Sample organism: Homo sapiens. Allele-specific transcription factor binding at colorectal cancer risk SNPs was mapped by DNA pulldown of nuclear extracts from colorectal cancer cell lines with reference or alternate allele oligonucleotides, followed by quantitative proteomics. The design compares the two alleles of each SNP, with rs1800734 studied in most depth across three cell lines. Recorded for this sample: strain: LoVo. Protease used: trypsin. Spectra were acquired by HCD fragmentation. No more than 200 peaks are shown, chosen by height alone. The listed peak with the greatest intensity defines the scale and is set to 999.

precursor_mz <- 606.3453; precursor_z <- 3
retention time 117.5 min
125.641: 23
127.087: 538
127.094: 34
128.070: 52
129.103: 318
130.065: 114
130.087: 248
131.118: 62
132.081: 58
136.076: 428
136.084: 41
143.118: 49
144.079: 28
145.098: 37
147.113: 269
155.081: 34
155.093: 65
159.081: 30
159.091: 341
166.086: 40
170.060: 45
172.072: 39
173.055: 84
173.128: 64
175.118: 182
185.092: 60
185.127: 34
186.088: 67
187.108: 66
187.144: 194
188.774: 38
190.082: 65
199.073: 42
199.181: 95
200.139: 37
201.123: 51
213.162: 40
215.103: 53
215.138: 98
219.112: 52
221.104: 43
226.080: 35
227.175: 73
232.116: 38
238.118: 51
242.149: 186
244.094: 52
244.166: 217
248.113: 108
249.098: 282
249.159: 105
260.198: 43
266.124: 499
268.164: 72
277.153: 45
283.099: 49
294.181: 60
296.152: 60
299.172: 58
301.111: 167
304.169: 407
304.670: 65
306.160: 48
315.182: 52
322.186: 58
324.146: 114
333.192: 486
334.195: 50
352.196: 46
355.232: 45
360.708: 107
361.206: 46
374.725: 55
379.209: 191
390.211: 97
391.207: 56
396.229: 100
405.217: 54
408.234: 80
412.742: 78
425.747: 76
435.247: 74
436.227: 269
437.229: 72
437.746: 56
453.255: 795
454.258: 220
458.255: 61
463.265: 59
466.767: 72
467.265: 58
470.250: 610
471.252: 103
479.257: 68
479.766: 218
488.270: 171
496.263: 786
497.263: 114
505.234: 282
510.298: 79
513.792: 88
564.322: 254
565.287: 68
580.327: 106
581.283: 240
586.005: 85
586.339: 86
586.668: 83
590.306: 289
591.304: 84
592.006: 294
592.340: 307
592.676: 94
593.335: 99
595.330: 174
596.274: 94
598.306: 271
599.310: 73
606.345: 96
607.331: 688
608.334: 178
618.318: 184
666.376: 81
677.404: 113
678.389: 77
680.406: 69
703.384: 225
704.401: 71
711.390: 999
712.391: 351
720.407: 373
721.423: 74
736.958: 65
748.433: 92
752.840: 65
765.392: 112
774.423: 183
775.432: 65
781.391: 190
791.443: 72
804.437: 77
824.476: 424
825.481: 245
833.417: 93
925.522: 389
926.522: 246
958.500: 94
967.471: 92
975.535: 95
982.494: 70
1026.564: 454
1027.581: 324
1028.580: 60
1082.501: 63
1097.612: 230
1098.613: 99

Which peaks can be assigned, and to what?
m/z 147.113: y1 +K
m/z 333.192: y2 +W
m/z 470.250: y3 +H
m/z 598.306: y4 +Q
m/z 711.390: y5 +L
m/z 824.476: y6 +I
m/z 412.742: y6++
m/z 925.522: y7 +T
m/z 463.265: y7++
m/z 1026.564: y8 +T
m/z 513.792: y8++
m/z 1097.612: y9 +A
m/z 266.124: b2 +HQ
m/z 436.227: b4 +GL
m/z 304.169: b5++ +K(carb)
m/z 720.407: b6 +L
m/z 360.708: b6++
m/z 791.443: b7 +A
m/z 396.229: b7++
m/z 129.103: y1-H2O
m/z 130.087: y1-NH3
m/z 315.182: y2-H2O
m/z 581.283: y4-NH3
m/z 248.113: b2-H2O
m/z 249.098: b2-NH3
m/z 590.306: b5-NH3
m/z 703.384: b6-NH3
m/z 352.196: b6-NH3++
m/z 774.423: b7-NH3
m/z 437.746: b8-H2O++
m/z 975.535: b9-H2O
m/z 488.270: b9-H2O++
m/z 408.234: a4
m/z 606.345: prec+++
m/z 185.127: int LA
m/z 186.088: int QG
m/z 187.144: int TI-CO
m/z 199.181: int IL-CO
m/z 215.138: int TI
m/z 227.175: int IL
m/z 242.149: int LQ
m/z 296.152: int HW-CO
m/z 299.172: int QGL
m/z 324.146: int HW
m/z 355.232: int ILQ
m/z 379.209: int LQH
m/z 565.287: int LQHW
m/z 159.091: immonium W
m/z 304.670: b5++ M+1
m/z 334.195: y2 M+1
m/z 361.206: b6++ M+1
m/z 437.229: b4 M+1
m/z 471.252: y3 M+1
m/z 599.310: y4 M+1
m/z 712.391: y5 M+1
m/z 775.432: b7-NH3 M+1
m/z 825.481: y6 M+1
m/z 926.522: y7 M+1
m/z 1098.613: y9 M+1

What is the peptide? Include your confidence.
HQGLK(carb)LATTILQHWK
Certainty: 95%